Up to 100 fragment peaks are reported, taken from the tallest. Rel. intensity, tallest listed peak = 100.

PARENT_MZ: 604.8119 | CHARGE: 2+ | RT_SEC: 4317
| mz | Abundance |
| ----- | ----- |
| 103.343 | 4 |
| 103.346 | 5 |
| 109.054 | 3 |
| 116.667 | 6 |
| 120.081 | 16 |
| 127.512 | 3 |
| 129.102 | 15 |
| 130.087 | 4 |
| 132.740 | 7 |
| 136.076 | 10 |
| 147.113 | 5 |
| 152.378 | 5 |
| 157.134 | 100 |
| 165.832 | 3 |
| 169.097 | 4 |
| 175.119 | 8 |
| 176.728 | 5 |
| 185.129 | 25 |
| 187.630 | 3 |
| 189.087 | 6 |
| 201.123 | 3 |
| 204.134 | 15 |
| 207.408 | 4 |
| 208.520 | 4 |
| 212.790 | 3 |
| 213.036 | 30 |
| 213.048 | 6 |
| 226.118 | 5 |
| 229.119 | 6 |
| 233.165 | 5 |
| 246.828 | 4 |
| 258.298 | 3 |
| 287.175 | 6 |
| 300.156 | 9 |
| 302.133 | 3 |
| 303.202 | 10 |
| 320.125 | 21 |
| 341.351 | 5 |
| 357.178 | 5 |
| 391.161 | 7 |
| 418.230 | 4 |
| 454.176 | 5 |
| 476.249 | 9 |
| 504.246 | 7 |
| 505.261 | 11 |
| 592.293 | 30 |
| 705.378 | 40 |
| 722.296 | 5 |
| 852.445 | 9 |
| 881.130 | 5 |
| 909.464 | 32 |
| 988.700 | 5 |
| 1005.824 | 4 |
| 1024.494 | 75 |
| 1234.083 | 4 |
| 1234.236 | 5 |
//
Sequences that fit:
  AIDGFLSSDVGK (prob. 99%)
PTMs: none
Calculated monoisotopic mass: 1207.6085 Da
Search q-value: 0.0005
Interpreted peaks: [(120.081, "F immonium"), (129.102, "y1-H2O"), (130.087, "y1-NH3"), (147.113, "y1"), (157.134, "a2"), (185.129, "b2"), (201.123, "internal LS"), (204.134, "y2"), (229.119, "internal ID"), (300.156, "b3"), (302.133, "internal SDV"), (303.202, "y3"), (320.125, "internal DGF"), (357.178, "b4"), (418.230, "y4"), (476.249, "a5"), (504.246, "b5"), (505.261, "y5"), (592.293, "y6"), (705.378, "y7"), (852.445, "y8"), (909.464, "y9"), (1024.494, "y10")]

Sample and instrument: This sample is of Stylophora pistillata origin. Sample details: material: skeleton (cleaned skeletal powder); treatment: BS3 cross-linking; extract: EDTA-soluble skeletal organic matrix. Proteins were proteolysed with trypsin. The instrument was Q Exactive HF.